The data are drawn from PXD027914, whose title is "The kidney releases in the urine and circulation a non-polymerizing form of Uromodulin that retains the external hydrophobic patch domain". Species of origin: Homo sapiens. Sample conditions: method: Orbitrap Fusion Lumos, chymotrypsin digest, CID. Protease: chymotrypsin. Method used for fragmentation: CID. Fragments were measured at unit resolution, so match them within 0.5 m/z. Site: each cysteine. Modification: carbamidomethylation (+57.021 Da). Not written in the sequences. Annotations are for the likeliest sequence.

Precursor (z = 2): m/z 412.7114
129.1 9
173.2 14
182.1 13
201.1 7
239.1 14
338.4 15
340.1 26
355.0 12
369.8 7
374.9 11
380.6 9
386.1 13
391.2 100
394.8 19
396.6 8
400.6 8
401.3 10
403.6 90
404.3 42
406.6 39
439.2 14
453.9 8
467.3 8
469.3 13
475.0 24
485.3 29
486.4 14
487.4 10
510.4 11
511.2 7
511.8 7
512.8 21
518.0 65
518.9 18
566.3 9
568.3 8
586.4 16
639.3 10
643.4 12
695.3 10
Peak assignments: 182.1 y1+ +Y, 239.1 y2+ +G, 340.1 y3+ +T, 439.2 y4+ +V, 568.3 y5+ +E, 639.3 y6+ +A, 386.1 b4+, 485.3 b5+ +V, 586.4 b6+ +T, 643.4 b7+ +G, 467.3 b5-H2O+, 403.6 parent-H2O++
Proposed peptide: GKAEVTGY 99%
Chemical formula: C36H57N9O13 | Precursor mass error: +0.8 ppm | Matched intensity: 32% | Bonds covered: 6 of 7 | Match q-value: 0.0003 | Species: Homo sapiens | Observed mass: 823.408 Da | Termini: one end was not made by the enzyme